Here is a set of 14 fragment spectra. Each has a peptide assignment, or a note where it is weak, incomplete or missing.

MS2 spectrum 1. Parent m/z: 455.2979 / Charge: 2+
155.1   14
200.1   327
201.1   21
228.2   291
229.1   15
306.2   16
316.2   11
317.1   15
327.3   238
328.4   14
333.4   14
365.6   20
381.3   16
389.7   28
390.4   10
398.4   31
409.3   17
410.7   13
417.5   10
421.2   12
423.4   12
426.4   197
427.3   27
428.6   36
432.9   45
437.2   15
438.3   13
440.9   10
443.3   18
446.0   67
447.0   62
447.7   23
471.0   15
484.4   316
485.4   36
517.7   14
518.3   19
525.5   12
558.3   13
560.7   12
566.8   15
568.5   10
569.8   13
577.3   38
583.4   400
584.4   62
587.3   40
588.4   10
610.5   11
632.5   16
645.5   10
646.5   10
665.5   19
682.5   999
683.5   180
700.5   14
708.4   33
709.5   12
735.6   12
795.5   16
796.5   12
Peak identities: none
Rank 1: none found
Measured neutral mass: 908.581 Da

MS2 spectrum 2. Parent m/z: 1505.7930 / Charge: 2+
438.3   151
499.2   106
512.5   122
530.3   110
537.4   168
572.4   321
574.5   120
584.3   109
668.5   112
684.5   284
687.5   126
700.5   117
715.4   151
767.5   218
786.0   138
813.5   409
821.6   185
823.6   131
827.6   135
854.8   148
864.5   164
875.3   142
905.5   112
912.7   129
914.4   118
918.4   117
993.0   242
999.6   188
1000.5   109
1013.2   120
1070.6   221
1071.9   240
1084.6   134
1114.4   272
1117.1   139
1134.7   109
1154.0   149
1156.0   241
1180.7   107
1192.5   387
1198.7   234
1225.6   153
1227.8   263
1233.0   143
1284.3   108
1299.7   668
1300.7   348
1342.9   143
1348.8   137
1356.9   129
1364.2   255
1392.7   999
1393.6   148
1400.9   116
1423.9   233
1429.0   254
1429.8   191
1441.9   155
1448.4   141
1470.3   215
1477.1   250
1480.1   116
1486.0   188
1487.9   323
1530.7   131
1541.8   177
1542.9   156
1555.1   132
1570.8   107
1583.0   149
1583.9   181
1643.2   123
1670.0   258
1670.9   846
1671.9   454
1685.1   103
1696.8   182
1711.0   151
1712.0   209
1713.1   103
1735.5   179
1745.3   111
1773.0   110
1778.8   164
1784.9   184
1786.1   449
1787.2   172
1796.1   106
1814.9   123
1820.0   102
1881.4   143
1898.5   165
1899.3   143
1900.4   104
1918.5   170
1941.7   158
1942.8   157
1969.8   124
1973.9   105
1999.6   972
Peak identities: none
Rank 1: not identified
Measured neutral mass: 3009.571 Da

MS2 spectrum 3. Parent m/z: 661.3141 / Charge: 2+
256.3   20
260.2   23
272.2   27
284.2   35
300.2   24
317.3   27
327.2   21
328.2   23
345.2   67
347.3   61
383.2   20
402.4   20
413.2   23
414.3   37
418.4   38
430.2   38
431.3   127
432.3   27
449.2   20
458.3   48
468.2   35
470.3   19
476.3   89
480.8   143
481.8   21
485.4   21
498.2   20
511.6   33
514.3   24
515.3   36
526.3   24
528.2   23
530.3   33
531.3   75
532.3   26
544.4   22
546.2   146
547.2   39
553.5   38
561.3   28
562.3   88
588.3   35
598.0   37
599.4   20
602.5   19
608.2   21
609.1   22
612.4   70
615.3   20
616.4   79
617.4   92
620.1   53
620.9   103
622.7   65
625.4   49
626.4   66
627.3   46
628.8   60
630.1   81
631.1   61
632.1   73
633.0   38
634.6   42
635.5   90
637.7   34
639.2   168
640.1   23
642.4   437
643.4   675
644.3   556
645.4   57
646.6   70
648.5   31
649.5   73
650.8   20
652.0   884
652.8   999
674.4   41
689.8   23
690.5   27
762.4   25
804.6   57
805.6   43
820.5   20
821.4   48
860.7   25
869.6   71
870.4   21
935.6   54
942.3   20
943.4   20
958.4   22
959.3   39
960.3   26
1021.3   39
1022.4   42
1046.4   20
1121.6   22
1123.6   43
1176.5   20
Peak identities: none
Rank 1: unknown
Measured neutral mass: 1320.614 Da

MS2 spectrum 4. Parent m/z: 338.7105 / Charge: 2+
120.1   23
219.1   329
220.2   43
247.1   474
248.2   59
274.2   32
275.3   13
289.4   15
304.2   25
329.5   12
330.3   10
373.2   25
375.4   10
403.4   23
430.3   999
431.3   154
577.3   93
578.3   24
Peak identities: none
Rank 1: not identified
Measured neutral mass: 675.406 Da

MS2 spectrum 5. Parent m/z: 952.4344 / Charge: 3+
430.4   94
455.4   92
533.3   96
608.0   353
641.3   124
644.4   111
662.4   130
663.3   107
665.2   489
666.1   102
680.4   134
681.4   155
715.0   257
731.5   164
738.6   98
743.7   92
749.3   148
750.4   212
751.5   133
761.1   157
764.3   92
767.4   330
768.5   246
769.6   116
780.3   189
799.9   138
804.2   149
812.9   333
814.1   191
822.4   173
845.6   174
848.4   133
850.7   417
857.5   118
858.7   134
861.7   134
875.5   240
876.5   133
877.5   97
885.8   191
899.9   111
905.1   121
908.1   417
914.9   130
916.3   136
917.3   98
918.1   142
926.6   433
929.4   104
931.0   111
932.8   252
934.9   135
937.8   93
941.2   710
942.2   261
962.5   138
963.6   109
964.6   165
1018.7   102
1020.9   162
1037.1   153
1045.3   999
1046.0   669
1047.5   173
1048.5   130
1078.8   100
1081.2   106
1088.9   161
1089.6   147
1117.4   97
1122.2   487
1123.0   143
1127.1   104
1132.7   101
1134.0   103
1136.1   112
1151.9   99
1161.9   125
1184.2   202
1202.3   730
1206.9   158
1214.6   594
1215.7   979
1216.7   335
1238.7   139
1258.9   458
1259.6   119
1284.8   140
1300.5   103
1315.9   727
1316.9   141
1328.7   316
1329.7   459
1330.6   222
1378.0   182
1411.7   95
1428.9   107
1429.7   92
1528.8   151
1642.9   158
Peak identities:
y7	857.5
y10 +PYP	1214.6
y10(2+)	608.0
y11 +N	1328.7
y11(2+)	665.2
y14(2+) +MMV	845.6
y19(2+)	1045.3
b5	533.3
b6 +F	680.4
b7 +S	767.4
b14(2+)	715.0
b15(2+) +V	764.3
b7-18	749.3
b21-18(2+)	1122.2
Rank 1: QTTDSFSPGTGSMMVNPYPDFFTSLK (90%)
Measured neutral mass: 2854.281 Da

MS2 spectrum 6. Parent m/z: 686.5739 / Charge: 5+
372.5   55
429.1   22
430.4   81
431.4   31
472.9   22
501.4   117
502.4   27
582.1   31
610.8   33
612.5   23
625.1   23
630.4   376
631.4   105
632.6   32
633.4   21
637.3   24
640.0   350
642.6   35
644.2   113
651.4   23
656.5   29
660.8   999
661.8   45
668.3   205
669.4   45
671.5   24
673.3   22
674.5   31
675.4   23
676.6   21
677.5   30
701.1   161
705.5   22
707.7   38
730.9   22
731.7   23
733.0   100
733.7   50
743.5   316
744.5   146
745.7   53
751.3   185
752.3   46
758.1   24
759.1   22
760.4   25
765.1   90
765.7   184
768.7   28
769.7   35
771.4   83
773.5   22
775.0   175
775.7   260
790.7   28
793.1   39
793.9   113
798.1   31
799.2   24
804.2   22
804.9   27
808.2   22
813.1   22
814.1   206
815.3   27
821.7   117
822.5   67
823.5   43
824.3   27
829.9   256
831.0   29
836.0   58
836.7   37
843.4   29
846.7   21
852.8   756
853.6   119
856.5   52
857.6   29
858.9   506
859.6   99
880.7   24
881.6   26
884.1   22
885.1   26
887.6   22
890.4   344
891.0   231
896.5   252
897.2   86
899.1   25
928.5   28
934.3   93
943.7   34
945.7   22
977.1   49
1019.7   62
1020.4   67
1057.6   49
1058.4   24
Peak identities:
y4	430.4
y5 +A	501.4
y6 +E	630.4
y7 +I	743.5
y8 +L	856.5
y9 +S	943.7
b8	945.7
b13(2+)	775.7
b22(3+)	858.9
b23(3+) +L	896.5
y4 iso1	431.4
y5 iso1	502.4
y6 iso1	631.4
y7 iso1	744.5
y8 iso1	857.6
Rank 1: M(ox)KDVLQITPHEIKDTLIEMAYSLIEAGLIK (70%); MKDVLQITPHEIKDTLIEM(ox)AYSLIEAGLIK (20%)
Same sequence; the site is what is uncertain.
Measured neutral mass: 3427.833 Da

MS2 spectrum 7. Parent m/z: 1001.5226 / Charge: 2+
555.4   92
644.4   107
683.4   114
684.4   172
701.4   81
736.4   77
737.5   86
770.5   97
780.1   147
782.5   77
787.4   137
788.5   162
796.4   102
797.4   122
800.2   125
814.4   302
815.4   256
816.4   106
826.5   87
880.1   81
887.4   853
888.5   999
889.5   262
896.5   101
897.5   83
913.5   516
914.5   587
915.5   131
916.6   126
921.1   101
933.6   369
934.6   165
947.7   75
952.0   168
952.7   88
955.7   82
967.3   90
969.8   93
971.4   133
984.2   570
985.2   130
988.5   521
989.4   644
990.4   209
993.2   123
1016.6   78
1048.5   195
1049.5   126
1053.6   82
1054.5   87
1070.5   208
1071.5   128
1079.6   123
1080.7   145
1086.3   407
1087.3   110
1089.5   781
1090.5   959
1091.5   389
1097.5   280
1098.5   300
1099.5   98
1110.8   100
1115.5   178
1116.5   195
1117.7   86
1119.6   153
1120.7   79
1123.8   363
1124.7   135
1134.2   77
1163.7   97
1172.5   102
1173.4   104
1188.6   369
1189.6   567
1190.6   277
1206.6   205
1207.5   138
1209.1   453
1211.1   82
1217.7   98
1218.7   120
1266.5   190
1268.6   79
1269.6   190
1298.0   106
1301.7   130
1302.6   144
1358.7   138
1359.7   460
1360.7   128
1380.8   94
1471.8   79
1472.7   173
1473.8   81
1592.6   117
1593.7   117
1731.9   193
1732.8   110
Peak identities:
y7	887.4
y8 +T	988.5
y9 +T	1089.5
y10 +V	1188.6
y11 +L	1301.7
y12 +G	1358.7
y13 +L	1471.8
y13(2+)	736.4
b8	701.4
b9 +L	814.4
b10 +V	913.5
b12 +TT	1115.5
b8-18	683.4
b9-18	796.4
b12-18	1097.5
Rank 1: MGAAAELGLVTTPEEFIPR (90%)
Measured neutral mass: 2001.031 Da

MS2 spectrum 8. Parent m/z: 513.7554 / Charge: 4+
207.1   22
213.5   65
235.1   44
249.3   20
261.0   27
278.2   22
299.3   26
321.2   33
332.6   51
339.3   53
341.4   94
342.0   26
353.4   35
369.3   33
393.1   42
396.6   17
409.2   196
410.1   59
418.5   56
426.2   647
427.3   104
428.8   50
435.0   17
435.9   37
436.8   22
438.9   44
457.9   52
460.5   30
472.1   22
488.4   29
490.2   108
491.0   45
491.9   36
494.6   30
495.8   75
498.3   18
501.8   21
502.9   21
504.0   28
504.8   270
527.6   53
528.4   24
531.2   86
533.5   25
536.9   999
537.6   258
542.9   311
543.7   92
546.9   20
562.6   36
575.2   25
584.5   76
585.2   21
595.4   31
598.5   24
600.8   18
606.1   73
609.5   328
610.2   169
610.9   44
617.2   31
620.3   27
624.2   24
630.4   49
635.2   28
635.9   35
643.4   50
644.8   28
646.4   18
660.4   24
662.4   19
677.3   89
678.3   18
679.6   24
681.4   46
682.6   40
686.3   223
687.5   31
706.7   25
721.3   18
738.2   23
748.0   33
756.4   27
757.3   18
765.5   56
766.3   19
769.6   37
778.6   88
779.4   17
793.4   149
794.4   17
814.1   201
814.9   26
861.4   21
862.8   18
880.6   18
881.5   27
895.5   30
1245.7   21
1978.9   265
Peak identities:
y4	426.2
y5(2+) +A	249.3
y7 +PS	681.4
y7(2+)	341.4
y9(2+) +PG	418.5
b5	620.3
b6 +G	677.3
b6(2+)	339.3
b11(2+)	609.5
b13(2+) +PG	686.3
b14(3+) +P	490.2
b15(2+) +S	778.6
b16(2+) +A	814.1
b16(3+)	542.9
y4-17	409.2
b16-18(3+)	536.9
y4-17 iso1	410.1
y4 iso1	427.3
b6 iso1	678.3
Rank 1: KMNDMGDKPSLPGPSAPGPR (99%)
From protein: Poly [ADP-ribose] polymerase (A0A8W8IRG6)
Position in protein: 41-60
Organism: Magallana gigas
Measured neutral mass: 2050.992 Da

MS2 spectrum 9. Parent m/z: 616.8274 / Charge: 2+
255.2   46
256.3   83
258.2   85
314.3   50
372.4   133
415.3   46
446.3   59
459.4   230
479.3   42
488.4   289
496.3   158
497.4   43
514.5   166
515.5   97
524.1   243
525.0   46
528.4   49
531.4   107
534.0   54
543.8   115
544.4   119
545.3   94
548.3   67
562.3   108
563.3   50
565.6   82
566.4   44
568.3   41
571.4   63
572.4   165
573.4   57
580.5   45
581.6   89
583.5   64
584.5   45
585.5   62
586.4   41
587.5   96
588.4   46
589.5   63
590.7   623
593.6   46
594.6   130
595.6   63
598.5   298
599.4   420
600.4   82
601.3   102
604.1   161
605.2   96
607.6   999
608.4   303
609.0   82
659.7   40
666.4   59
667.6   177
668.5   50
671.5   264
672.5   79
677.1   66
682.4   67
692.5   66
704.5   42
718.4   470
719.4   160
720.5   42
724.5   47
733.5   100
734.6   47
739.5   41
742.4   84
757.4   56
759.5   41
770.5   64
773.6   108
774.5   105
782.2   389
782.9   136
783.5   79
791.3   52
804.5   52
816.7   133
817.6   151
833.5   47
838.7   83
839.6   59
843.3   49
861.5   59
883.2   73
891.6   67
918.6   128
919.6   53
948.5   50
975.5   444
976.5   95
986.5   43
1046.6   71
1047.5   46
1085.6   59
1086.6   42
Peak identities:
y5	587.5
y6 +M	718.4
y7 +V	817.6
y8 +T	918.6
y9 +Q	1046.6
y9(2+)	524.1
b3 +GQQ	314.3
b4 +T	415.3
b5 +V	514.5
b7 +MN	759.5
b9 +NI	986.5
b10 +V	1085.6
b5-18	496.3
b7-17	742.4
parent-18(2+)	607.6
y5 iso1	588.4
y6 iso1	719.4
y8 iso1	919.6
y9 iso1	1047.5
b10 iso1	1086.6
Rank 1: GQQTVMNNIVK selected as M+1 (75%); something unlisted (25%)
Measured neutral mass: 1231.640 Da (M+1 peak)

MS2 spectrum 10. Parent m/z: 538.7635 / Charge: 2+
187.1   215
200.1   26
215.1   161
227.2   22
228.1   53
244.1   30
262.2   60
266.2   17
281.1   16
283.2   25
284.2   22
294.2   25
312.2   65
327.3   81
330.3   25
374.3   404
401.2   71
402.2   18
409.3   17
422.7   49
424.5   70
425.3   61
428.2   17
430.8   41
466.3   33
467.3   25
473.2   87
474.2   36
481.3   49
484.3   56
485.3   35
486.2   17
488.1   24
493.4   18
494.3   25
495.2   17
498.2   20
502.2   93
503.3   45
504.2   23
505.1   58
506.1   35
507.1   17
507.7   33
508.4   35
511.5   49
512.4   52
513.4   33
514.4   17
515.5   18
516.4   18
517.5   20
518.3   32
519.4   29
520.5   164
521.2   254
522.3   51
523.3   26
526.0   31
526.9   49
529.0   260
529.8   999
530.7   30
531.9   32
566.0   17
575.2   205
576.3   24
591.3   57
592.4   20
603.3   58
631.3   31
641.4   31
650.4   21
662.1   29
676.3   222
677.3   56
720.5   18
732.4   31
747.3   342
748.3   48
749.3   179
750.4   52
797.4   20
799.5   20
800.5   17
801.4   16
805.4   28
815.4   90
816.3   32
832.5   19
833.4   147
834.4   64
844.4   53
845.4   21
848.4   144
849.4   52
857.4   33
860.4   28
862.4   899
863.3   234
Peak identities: none
Rank 1: unidentified
Measured neutral mass: 1075.512 Da

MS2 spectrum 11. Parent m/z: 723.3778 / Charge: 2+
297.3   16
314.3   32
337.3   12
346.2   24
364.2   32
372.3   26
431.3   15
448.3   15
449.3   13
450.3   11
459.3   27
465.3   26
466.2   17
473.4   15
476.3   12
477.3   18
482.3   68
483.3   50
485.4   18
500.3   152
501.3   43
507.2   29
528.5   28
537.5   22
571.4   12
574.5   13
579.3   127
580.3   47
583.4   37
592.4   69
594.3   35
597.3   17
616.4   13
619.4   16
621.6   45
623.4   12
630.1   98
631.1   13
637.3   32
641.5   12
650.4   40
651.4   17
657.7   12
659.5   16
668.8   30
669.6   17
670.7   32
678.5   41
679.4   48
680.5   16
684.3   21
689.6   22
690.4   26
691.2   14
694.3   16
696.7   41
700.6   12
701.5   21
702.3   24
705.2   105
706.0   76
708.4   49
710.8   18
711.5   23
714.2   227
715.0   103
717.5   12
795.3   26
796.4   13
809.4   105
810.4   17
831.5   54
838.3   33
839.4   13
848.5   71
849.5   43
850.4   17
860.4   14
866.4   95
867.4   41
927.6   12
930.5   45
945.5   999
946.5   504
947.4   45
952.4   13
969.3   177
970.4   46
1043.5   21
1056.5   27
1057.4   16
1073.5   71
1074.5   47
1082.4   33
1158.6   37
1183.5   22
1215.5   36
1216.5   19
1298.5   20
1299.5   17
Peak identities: none
Rank 1: unidentified
Measured neutral mass: 1444.741 Da

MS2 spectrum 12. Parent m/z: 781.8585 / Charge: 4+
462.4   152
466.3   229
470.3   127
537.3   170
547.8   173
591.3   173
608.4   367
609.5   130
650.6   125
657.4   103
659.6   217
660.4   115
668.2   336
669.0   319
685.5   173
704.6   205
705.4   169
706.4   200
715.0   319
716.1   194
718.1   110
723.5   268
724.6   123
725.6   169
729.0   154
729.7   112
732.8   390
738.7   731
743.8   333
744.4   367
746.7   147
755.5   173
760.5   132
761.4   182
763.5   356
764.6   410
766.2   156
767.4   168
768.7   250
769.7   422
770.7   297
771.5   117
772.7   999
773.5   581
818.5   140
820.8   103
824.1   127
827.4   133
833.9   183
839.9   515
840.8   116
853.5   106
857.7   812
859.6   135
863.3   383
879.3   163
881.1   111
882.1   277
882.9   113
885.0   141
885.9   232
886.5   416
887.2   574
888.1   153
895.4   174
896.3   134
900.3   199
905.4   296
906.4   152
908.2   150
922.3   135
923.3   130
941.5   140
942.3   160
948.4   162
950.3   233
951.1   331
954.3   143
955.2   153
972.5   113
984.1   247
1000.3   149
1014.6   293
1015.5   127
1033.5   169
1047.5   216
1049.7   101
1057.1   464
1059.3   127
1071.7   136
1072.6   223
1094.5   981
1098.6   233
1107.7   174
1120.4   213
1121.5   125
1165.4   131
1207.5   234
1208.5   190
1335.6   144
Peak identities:
y16(2+)	972.5
b6	706.4
b7 +F	853.5
b10 +AAV	1094.5
Rank 1: SM(ox)DWGLFAAVSRC(cam)WDLTTTNSAEQAYK (45%); something unlisted (55%)
Measured neutral mass: 3123.405 Da

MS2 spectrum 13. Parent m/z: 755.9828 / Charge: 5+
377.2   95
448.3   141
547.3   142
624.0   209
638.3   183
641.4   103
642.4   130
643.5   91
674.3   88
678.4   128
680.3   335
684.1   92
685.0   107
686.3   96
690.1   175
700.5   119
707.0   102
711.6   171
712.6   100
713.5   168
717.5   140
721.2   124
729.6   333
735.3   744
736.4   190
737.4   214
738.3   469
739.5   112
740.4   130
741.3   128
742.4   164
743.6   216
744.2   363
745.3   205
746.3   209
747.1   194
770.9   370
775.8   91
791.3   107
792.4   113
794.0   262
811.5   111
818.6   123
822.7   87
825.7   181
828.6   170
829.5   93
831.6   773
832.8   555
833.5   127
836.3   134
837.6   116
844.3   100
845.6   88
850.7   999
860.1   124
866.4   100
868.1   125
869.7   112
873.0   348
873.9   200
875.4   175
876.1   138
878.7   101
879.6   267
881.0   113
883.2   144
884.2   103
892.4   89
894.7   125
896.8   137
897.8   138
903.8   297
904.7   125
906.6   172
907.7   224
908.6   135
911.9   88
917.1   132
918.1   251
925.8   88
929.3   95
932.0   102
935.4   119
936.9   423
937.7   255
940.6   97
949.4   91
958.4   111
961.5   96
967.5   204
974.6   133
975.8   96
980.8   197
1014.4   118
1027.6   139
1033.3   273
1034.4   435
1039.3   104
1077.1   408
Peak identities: none
Rank 1: unidentified
Measured neutral mass: 3774.878 Da

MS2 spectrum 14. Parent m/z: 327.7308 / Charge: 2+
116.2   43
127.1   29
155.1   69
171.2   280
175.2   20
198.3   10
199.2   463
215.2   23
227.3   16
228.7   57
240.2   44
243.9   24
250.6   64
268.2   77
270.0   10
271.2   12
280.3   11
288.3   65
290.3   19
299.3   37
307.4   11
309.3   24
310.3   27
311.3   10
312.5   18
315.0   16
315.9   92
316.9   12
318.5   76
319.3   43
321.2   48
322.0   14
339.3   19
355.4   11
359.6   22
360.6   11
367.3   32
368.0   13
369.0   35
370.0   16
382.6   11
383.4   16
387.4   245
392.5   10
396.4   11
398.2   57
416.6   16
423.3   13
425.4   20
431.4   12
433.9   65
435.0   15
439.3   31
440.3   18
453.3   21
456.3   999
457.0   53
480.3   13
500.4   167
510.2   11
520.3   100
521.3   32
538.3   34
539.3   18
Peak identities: none
Rank 1: unidentified
Measured neutral mass: 653.447 Da

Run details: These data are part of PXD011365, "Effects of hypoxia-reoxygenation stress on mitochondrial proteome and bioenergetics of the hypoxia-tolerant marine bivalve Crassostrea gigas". Species sampled: Magallana gigas. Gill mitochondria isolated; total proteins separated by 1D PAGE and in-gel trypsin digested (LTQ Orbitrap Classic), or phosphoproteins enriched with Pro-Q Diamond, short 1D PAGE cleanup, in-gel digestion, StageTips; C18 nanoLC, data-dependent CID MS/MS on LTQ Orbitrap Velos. The peptides come from proteins digested with trypsin. The fragment scans are low resolution (about ±0.5 m/z).